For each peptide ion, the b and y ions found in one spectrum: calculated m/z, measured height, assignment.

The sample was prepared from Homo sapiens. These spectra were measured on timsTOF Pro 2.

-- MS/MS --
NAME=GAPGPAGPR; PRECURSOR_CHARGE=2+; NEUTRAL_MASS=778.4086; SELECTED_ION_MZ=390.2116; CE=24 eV
peak_mz;RelativeIntensity;assignment
226.119;132;b3
272.172;155;y2
283.140;360;b4
329.193;205;y3
380.193;267;b5
400.230;147;y4
451.230;438;b6
497.283;395;y5
554.305;1000;y6
722.394;50;y8

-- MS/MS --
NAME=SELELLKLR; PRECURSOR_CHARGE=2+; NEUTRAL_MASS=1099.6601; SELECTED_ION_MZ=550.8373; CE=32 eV
peak_mz;RelativeIntensity;assignment
217.082;191;b2
330.166;288;b3
416.298;1000;y3
459.209;174;b4
572.293;181;b5
685.377;171;b6
771.509;893;y6
813.472;169;b7
884.593;647;y7
926.556;203;b8

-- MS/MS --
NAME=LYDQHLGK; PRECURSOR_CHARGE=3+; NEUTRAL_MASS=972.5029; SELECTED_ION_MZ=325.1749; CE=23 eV
peak_mz;RelativeIntensity;assignment
317.218;757;y3
349.185;1000;y6(2+)
430.717;689;y7(2+)
454.277;330;y4
520.240;592;b4
582.336;165;y5
697.363;320;y6

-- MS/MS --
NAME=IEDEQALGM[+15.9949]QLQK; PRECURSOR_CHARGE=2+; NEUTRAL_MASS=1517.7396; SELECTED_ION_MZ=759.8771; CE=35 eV
peak_mz;RelativeIntensity;assignment
275.171;765;y2
358.161;278;b3
487.203;226;b4
615.262;400;b5
663.349;1000;y5
686.299;530;b6
720.371;191;y6
799.383;226;b7
833.455;374;y7
904.492;513;y8
1003.440;278;b9
1032.551;557;y9
1131.499;87;b10
1161.593;217;y10
1276.620;96;y11

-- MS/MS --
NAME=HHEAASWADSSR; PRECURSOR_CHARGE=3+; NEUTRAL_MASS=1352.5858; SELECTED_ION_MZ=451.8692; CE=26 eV
peak_mz;RelativeIntensity;assignment
275.125;408;b2
317.141;363;b6(2+)
349.183;1000;y3
404.168;318;b3
464.210;601;y4
475.205;269;b4
535.247;843;y5
546.242;251;b5
633.274;242;b6
721.326;458;y6
808.358;247;y7
879.396;90;y8

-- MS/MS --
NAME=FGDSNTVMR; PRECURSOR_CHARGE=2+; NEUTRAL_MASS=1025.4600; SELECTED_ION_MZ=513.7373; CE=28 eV
peak_mz;RelativeIntensity;assignment
306.159;205;y2
320.124;330;b3
405.228;179;y3
407.156;277;b4
506.276;363;y4
521.199;135;b5
620.318;88;y5
622.247;77;b6
707.350;577;y6
721.315;74;b7
822.377;379;y7
879.399;1000;y8